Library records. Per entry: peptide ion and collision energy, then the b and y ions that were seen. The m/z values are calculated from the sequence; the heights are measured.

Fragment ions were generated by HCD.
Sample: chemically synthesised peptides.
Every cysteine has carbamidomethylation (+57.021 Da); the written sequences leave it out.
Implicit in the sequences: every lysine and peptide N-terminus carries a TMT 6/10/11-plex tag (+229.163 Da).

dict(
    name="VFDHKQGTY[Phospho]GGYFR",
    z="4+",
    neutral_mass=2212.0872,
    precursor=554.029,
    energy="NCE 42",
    mz=[175.1190, 322.1874, 329.2386, 362.5551, 364.7001, 405.2413, 424.2485, 472.1891, 476.3070, 485.2507, 542.2722, 591.3340, 599.2936, 607.3583, 635.8691, 728.3929, 842.3233, 943.3710, 1000.3924],
    rel=[48, 18, 37, 14, 28, 7, 5, 1, 14, 6, 9, 100, 25, 2, 2, 5, 7, 3, 5],
    assignment=["y1", "y2", "b1", "b5³⁺", "b4²⁺", "b6³⁺", "b7³⁺", "y7²⁺", "b2", "y3", "y4", "b3", "y5", "b6²⁺", "b7²⁺", "b4", "y6", "y7", "y8"]
)

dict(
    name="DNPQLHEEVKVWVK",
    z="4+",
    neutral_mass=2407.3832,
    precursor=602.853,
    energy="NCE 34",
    mz=[345.1971, 376.2757, 459.2401, 467.7508, 475.3441, 532.2722, 537.9922, 550.3068, 559.3785, 575.6870, 583.3296, 596.7935, 608.9127, 645.3561, 646.3276, 650.7241, 661.4235, 673.4340, 684.3514, 737.9553, 760.4919, 797.4355, 806.4848, 863.0268],
    rel=[14, 27, 55, 23, 23, 27, 36, 23, 23, 5, 27, 23, 32, 9, 9, 5, 27, 64, 55, 100, 14, 41, 59, 14],
    assignment=["b1", "y1", "b2", "b6²⁺", "y2", "b7²⁺", "y9³⁺", "b10³⁺", "y5²⁺", "y10³⁺", "b11³⁺", "b8²⁺", "y6²⁺", "b12³⁺", "b9²⁺", "y12³⁺", "y3", "y7²⁺", "b4", "y8²⁺", "y4", "b5", "y9²⁺", "y10²⁺"]
)

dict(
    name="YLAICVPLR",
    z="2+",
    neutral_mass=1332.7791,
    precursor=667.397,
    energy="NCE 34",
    mz=[175.1190, 288.2030, 385.2558, 393.2336, 484.3242, 506.3176, 577.3547, 644.3549, 690.4388, 757.4389, 828.4760, 850.4694, 941.5601, 949.5378, 1159.6747],
    rel=[91, 2, 36, 100, 13, 59, 60, 26, 55, 31, 56, 61, 68, 59, 15],
    assignment=["y1", "y2", "y3", "b1", "y4", "b2", "b3", "y5", "b4", "y6", "y7", "b5", "y8", "b6", "b8"]
)

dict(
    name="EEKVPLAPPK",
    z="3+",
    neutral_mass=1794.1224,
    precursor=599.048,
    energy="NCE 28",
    mz=[285.6943, 359.2128, 376.2757, 423.2603, 426.2812, 472.7945, 488.2554, 521.3209, 570.3813, 577.8629, 613.3815, 641.4184, 654.4444, 661.9078, 718.9657, 754.5024, 845.5133, 851.5552, 944.5817, 1225.7556],
    rel=[20, 2, 11, 6, 5, 58, 2, 5, 61, 49, 100, 19, 3, 4, 3, 2, 1, 18, 5, 3],
    assignment=["y3²⁺", "b1", "y1", "b3²⁺", "y6²⁺", "b4²⁺", "b2", "b5²⁺", "y3", "b6²⁺", "b7²⁺", "y4", "y8²⁺", "b8²⁺", "y9²⁺", "y5", "b3", "y6", "b4", "b7"]
)

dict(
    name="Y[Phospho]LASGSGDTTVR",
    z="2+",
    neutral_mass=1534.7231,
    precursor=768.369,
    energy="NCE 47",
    mz=[175.1190, 274.1874, 375.2350, 473.1999, 476.2827, 586.2839, 591.3097, 648.3311, 657.3210, 735.3632, 744.3531, 792.3846, 801.3745, 879.4166, 888.4066, 945.4280, 950.4537, 1060.4550, 1063.5378],
    rel=[100, 18, 12, 78, 72, 33, 3, 4, 29, 3, 9, 5, 7, 6, 2, 2, 5, 9, 5],
    assignment=["y1", "y2", "y3", "b1", "y4", "b2", "y5", "y6", "b3", "y7", "b4", "y8", "b5", "y9", "b6", "b7", "y10", "b8", "y11"]
)

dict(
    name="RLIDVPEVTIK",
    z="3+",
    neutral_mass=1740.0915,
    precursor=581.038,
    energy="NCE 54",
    mz=[193.6393, 250.1813, 306.7234, 364.2368, 376.2757, 386.2713, 413.7710, 462.2974, 489.3598, 499.3554, 526.8187, 590.4075, 612.4395, 689.4759, 727.4664, 826.5348, 1052.6301],
    rel=[36, 13, 9, 100, 58, 23, 5, 5, 21, 9, 3, 16, 10, 5, 51, 4, 1],
    assignment=["b1²⁺", "b2²⁺", "b3²⁺", "b4²⁺", "y1", "b1", "b5²⁺", "b6²⁺", "y2", "b2", "b7²⁺", "y3", "b3", "y4", "b4", "b5", "b7"]
)

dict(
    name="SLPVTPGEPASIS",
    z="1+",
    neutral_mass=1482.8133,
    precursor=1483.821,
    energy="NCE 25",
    mz=[317.2022, 430.2863, 474.2558, 527.3391, 626.4075, 727.4551, 757.3727, 824.5079, 858.4203, 881.5294, 1010.5720, 1054.5415, 1107.6248, 1167.6256, 1178.6619, 1265.6938, 1378.7780],
    rel=[4, 32, 10, 2, 41, 100, 49, 1, 18, 6, 83, 37, 2, 9, 11, 11, 31],
    assignment=["b1", "b2", "y5", "b3", "b4", "b5", "y8", "b6", "y9", "b7", "b8", "y11", "b9", "y12", "b10", "b11", "b12"]
)

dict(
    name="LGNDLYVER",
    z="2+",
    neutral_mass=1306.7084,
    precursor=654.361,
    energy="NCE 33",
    mz=[175.1190, 304.1616, 343.2543, 400.2757, 403.2299, 514.3187, 566.2933, 629.3456, 679.3774, 742.4297, 794.4043, 905.4930, 908.4472, 965.4687, 1004.5614, 1133.6040],
    rel=[99, 11, 30, 6, 5, 7, 6, 100, 82, 35, 3, 35, 3, 21, 14, 21],
    assignment=["y1", "y2", "b1", "b2", "y3", "b3", "y4", "b4", "y5", "b5", "y6", "b6", "y7", "y8", "b7", "b8"]
)

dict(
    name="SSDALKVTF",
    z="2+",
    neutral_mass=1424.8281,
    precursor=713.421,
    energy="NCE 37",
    mz=[267.1339, 317.2022, 404.2343, 519.2612, 530.8238, 580.3580, 590.2983, 630.8818, 703.3824, 723.4603, 836.5443, 907.5814, 1022.6083, 1060.6403, 1109.6404],
    rel=[6, 17, 7, 100, 100, 49, 47, 33, 56, 29, 11, 45, 5, 8, 14],
    assignment=["y2", "b1", "b2", "b3", "b6²⁺", "b7²⁺", "b4", "b8²⁺", "b5", "y4", "y5", "y6", "y7", "b6", "y8"]
)

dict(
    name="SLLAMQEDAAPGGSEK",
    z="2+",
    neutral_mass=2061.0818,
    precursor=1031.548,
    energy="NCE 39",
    mz=[317.2022, 376.2757, 430.2863, 505.3183, 543.3704, 592.3503, 614.4075, 649.3718, 706.3933, 745.4479, 803.4460, 873.5065, 874.4832, 945.5203, 1002.5491, 1060.5472, 1117.5760, 1188.6132, 1259.6503, 1317.6484, 1448.6888, 1519.7260],
    rel=[33, 31, 52, 9, 54, 7, 55, 9, 5, 22, 100, 12, 20, 22, 9, 4, 27, 15, 12, 4, 3, 4],
    assignment=["b1", "y1", "b2", "y2", "b3", "y3", "b4", "y4", "y5", "b5", "y6", "b6", "y7", "y8", "b7", "y9", "b8", "b9", "b10", "y11", "y12", "y13"]
)

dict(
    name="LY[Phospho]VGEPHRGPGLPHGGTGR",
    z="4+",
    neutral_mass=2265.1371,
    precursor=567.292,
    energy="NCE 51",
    mz=[175.1190, 232.1404, 292.6486, 333.1881, 343.2543, 390.2096, 447.2310, 553.2677, 584.2899, 586.2839, 631.3182, 659.8290, 681.3427, 685.3524, 698.3713, 736.8661, 742.3738, 871.4164, 948.5010, 968.4692, 1005.5225, 1105.5281],
    rel=[23, 5, 32, 3, 39, 14, 100, 3, 27, 42, 5, 3, 12, 12, 5, 4, 19, 25, 2, 2, 5, 2],
    assignment=["y1", "y2", "y6²⁺", "y3", "b1", "y4", "y5", "b7²⁺", "y6", "b2", "b8²⁺", "b9²⁺", "y7", "b3", "y14²⁺", "b11²⁺", "b4", "b5", "y10", "b6", "y11", "b7"]
)

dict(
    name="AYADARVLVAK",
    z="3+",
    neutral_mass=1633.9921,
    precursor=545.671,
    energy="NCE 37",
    mz=[301.2073, 376.2757, 439.2401, 447.3128, 464.2707, 493.3396, 535.3077, 650.3347, 659.4653, 667.9033, 721.3718, 758.5338],
    rel=[5, 5, 5, 11, 3, 100, 4, 50, 7, 3, 2, 6],
    assignment=["b1", "y1", "b6²⁺", "y2", "b2", "y7²⁺", "b3", "b4", "y4", "y10²⁺", "b5", "y5"]
)

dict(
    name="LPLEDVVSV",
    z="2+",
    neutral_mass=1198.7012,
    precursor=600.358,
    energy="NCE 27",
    mz=[118.0863, 205.1183, 304.1867, 343.2543, 553.3911, 682.4337, 797.4606, 896.5291, 995.5975, 1082.6295],
    rel=[6, 77, 9, 8, 7, 10, 100, 98, 56, 3],
    assignment=["y1", "y2", "y3", "b1", "b3", "b4", "b5", "b6", "b7", "b8"]
)